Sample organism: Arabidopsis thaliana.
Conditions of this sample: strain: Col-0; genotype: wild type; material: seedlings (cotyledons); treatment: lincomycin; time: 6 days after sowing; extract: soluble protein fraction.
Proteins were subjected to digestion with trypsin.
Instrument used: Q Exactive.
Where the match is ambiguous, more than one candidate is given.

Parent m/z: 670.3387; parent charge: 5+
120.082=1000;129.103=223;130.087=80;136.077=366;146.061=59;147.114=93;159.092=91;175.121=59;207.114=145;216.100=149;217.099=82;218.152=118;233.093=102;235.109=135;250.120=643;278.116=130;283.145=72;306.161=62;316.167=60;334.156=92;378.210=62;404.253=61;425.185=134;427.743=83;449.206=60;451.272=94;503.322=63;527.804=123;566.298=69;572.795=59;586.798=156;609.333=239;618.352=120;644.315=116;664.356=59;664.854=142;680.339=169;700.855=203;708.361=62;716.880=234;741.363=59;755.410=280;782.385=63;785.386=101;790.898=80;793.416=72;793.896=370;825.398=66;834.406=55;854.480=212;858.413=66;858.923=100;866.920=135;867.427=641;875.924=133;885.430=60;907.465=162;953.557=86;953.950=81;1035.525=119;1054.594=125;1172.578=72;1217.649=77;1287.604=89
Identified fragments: 120.082: imm. F, 129.103: y_1-H2O+, 130.087: y_1-NH3+, 136.077: imm. Y, 147.114: y_1+, 207.114: a_2+, 216.100: SQ internal, 217.099: b_2-H2O+, 218.152: y_2+, 235.109: b_2+, 316.167: b_3-H2O+, 378.210: y_7++, 404.253: y_4+, 427.743: y_8++, 449.206: b_4+, 503.322: y_5+, 527.804: y_10++, 572.795: b_10++, 609.333: y_11++, 618.352: y_6+, 664.356: y_12-H2O++, 664.854: y_12-NH3++, 708.361: y_13-NH3++, 716.880: y_13++, 755.410: y_7+, 825.398: b_15-H2O++, 834.406: b_15++, 854.480: y_8+, 875.924: b_16-H2O++, 953.557: y_9+, 1054.594: y_10+, 1217.649: y_11+
Suggested sequence: FSVN(+0.98)GKPIYHFMGTSTFSQYTVVHDVSVAK
Confidence in the match: probable
Mods: deamidation on N4
Precursor mass error: +7.1 ppm
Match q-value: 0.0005
Measured neutral mass: 3346.657 Da